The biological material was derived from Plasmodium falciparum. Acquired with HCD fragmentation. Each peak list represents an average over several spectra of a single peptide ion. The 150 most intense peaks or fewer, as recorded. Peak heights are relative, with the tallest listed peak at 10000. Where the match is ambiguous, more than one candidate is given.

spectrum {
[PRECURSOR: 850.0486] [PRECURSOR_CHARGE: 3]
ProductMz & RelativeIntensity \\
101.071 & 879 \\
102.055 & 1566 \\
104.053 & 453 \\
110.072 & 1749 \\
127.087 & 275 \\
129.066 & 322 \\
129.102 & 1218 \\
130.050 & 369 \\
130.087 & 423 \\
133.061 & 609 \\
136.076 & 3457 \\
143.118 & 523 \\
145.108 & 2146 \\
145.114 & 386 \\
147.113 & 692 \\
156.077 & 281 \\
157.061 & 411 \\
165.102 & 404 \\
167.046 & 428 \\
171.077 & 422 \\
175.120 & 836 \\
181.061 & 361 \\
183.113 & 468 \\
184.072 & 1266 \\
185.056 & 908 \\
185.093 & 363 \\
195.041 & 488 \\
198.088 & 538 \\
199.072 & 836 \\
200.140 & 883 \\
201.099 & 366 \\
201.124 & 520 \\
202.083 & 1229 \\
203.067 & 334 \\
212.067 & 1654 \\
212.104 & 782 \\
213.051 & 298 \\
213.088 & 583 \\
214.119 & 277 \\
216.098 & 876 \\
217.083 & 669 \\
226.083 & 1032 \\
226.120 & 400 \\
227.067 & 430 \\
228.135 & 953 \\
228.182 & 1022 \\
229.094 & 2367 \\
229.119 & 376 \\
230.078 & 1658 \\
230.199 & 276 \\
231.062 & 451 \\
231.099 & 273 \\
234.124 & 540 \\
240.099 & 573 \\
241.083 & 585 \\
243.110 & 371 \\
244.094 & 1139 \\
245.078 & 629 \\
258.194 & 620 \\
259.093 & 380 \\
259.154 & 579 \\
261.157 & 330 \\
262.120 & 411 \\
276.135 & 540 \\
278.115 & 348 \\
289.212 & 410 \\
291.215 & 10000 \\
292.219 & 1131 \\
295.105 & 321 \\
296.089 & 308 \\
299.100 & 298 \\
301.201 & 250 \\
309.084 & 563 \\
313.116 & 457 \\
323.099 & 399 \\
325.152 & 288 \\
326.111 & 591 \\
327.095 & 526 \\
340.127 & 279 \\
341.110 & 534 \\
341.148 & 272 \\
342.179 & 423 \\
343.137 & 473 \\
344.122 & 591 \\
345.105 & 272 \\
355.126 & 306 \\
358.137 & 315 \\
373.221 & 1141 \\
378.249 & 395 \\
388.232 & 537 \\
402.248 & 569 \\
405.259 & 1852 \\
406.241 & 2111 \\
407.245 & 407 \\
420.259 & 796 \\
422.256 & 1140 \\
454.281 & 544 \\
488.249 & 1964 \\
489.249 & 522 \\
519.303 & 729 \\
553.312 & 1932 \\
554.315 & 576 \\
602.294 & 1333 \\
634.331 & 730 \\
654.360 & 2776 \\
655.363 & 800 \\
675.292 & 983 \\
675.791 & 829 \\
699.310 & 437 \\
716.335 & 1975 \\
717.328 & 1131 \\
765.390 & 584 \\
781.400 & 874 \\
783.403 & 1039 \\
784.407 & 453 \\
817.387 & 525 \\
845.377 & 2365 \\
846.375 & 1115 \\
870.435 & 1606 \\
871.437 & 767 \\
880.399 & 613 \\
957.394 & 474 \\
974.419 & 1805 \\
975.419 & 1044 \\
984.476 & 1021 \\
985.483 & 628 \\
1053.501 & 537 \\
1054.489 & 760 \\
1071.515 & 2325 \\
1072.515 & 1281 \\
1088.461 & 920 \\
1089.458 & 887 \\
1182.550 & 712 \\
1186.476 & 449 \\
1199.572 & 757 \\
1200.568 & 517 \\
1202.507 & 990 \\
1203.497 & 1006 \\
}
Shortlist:
1) [+144.1021]-LDDNNEENNFQSNSETFDK[+144.1021] (99%)
Formula: C100[13C]6H158N28[15N]2O43
Monoisotopic mass: 2547.1241 Da
Share of listed intensity explained: 64%
Residues the ladder does not order: none
Fragment matches:
291.22 → y1
654.36 → y4
229.09 → int(NN)
845.38 → b6
1071.52 → y8
145.11 → intact tag
406.24 → y2
716.34 → b5
488.25 → b3
553.31 → y3
974.42 → b7
230.08 → int(DN)
870.44 → y6
102.06 → imm E
602.29 → b4
1072.52 → y8 isotope
184.07 → int(SN-H2O)
202.08 → int(SN)
373.22 → b2
244.09 → int(NE)
292.22 → y1 isotope
717.33 → b5 isotope
846.38 → b6 isotope
975.42 → b7 isotope
783.40 → y5
226.08 → int(NE-H2O)
984.48 → y7
1203.50 → b9 isotope
1202.51 → b9
1088.46 → b8
1089.46 → b8 isotope
101.07 → imm Q
216.10 → int(QS)
199.07 → int(SE-H2O)
655.36 → y4 isotope
871.44 → y6 isotope
1054.49 → y8-NH3
1199.57 → y9
1182.55 → y9-NH3
217.08 → int(SE)
985.48 → y7 isotope
258.19 → b1
344.12 → int(DNN)
241.08 → int(EE-H2O)
765.39 → y5-H2O
213.09 → int(ET-H2O)
554.32 → y3 isotope
234.12 → int(NF-CO)
276.14 → int(FQ)
198.09 → int(QS-H2O)
388.23 → y2-H2O
1053.50 → y8-H2O
817.39 → a6
489.25 → b3 isotope
1200.57 → y9 isotope
957.39 → b7-NH3
784.41 → y5 isotope
231.06 → int(DD)
699.31 → b5-NH3
262.12 → int(NF)
407.25 → y2 isotope
259.09 → int(EE)
201.10 → int(NN-CO)
203.07 → int(DD-CO)
358.14 → int(NNE)
340.13 → int(NNE-H2O)
230.20 → a1
231.10 → int(ET)
345.11 → int(DDN)